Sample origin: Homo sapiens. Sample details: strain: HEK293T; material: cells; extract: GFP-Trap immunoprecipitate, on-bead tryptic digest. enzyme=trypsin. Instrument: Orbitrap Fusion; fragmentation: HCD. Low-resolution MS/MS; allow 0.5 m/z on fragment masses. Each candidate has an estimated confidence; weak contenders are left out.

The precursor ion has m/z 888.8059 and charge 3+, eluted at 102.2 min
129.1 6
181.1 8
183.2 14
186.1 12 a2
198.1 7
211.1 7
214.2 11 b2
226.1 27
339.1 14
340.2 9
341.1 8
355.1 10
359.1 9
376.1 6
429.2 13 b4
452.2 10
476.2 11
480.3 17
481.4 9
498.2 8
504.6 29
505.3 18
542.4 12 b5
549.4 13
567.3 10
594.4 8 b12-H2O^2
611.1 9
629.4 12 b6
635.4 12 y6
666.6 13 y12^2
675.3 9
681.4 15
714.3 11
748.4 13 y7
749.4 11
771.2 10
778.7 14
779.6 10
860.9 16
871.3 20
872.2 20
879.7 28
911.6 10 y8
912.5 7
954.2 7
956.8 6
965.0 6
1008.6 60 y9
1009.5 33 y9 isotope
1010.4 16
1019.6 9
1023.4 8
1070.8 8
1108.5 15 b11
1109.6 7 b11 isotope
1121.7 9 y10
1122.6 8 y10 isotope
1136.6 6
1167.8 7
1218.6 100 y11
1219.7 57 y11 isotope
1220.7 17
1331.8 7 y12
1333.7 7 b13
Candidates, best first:
- NVSQLSPDGPLPQLPLPYINSSATR [99%]
Elemental formula: C118H190N32O38 | Calculated monoisotopic mass: 2663.3919 Da | Precursor error: +1.5 ppm | Explained intensity: 44% | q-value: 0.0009 | Source protein: Trafficking protein particle complex subunit 8 (TRAPPC8, Q9Y2L5) | Residues: 652-676 | Protein's organism: Homo sapiens | Observed mass: 2663.396 Da | Order not shown by the fragments: N1-V2, S3-Q4, P7-L11, P12-Q13, N20-R25